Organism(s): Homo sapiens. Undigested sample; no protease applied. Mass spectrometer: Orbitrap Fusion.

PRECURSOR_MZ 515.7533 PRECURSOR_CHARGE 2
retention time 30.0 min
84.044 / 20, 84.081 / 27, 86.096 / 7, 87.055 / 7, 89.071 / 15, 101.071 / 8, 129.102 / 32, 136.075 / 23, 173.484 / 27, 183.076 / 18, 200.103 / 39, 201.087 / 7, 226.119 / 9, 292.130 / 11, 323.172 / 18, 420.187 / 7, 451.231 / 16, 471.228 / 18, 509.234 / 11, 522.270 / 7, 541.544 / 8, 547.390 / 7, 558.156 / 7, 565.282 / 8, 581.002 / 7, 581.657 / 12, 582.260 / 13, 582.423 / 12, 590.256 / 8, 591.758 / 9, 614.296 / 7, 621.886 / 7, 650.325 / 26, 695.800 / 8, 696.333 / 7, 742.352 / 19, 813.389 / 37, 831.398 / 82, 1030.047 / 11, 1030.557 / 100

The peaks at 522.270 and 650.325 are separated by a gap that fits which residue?
Observed 128.055, residue mass 128.059, matched to glutamine (Q).

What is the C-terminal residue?
Alanine, symbol A.

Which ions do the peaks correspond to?
509.234 = y4+, 831.398 = y7+, 200.103 = b2+, 522.270 = b5+, 650.325 = b6+, 813.389 = b7+, 201.087 = y2-NH3+, 183.076 = b2-NH3+, 323.172 = int(QPP), 420.187 = int(QQY), 451.231 = int(QPPQ), 614.296 = int(PPQQY), 742.352 = int(PPQQYQ), 84.044 = immonium Q-NH3, 101.071 = immonium Q, 136.075 = immonium Y

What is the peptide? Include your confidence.
AQPPQQYQA
How sure: confident, 98%
Runners-up: none